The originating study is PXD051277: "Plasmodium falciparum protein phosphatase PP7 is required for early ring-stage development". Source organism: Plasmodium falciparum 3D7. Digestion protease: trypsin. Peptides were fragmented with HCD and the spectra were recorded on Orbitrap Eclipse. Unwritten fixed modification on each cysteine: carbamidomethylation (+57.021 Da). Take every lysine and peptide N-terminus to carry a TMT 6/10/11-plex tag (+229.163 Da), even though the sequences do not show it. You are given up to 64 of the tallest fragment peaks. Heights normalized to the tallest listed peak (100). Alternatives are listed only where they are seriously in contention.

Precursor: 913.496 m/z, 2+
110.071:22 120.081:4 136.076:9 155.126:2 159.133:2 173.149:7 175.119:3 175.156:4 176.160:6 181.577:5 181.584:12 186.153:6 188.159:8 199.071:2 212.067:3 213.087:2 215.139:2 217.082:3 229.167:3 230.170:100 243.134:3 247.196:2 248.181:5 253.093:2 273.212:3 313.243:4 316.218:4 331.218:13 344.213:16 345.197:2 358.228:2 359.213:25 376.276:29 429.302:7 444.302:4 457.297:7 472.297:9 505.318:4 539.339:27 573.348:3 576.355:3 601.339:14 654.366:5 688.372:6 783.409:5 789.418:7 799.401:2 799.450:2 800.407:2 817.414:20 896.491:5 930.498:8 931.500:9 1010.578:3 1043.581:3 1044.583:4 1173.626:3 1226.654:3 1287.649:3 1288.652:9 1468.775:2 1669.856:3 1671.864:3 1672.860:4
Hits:
- ELESEILEDYK: very high, 99%
Mods: only the fixed ones; Calculated monoisotopic mass: 1824.9763 Da; Share of listed intensity explained: 61%; Bond coverage: 10 of 10; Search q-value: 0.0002; From protein: Circumsporozoite protein (PF3D7_0220000, O96275); Residues: 1104-1114; Order taken from the database: none
Ions assigned:
* 230.170 = cleaved tag
* 376.276 = y(1)
* 539.339 = y(2)
* 359.213 = b(1)
* 817.414 = b(5)
* 601.339 = b(3)
* 331.218 = a(1)
* 136.076 = imm. Y
* 931.500 = b(6) M+1
* 472.297 = b(2)
* 930.498 = b(6)
* 789.418 = a(5)
* 688.372 = b(4)
* 896.491 = y(5)
* 783.409 = y(4)
* 654.366 = y(3)
* 444.302 = a(2)
* 573.348 = a(3)
* 1287.649 = b(9)
* 1043.581 = b(7)
* 799.401 = b(5)-H2O